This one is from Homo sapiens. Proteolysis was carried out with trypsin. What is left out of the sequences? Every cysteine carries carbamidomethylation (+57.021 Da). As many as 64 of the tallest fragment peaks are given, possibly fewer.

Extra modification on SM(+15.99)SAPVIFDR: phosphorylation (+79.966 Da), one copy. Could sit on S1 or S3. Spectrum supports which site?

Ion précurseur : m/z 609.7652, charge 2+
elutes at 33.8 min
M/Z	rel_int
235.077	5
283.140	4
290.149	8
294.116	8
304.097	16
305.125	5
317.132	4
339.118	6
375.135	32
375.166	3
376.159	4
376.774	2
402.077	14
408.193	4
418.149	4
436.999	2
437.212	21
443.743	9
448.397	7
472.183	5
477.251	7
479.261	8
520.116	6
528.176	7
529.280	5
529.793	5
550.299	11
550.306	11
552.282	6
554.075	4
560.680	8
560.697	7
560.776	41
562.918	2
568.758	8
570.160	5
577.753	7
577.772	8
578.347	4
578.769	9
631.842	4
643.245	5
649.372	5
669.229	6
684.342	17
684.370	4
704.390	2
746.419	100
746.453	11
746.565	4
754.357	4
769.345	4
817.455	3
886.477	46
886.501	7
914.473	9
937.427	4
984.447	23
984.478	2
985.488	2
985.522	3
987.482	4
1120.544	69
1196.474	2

Judged by b2 at 235.077 and y8 at 984.447, the fit is to S3 and not to S1. Localized to S3: SM(+15.99)S(+79.97)APVIFDR.

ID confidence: 0.99
Interpreted peaks:
m/z 290.149: y2
m/z 437.212: y3
m/z 550.299: y4
m/z 649.372: y5
m/z 746.419: y6
m/z 817.455: y7
m/z 984.447: y8
m/z 235.077: b2
m/z 402.077: b3
m/z 570.160: b5
m/z 669.229: b6
m/z 886.477: y8-H3PO4
m/z 443.743: y8-H3PO4^2
m/z 304.097: b3-H3PO4
m/z 375.135: b4-H3PO4
m/z 472.183: b5-H3PO4
m/z 684.342: b7-H3PO4
m/z 560.776: parent-H3PO4^2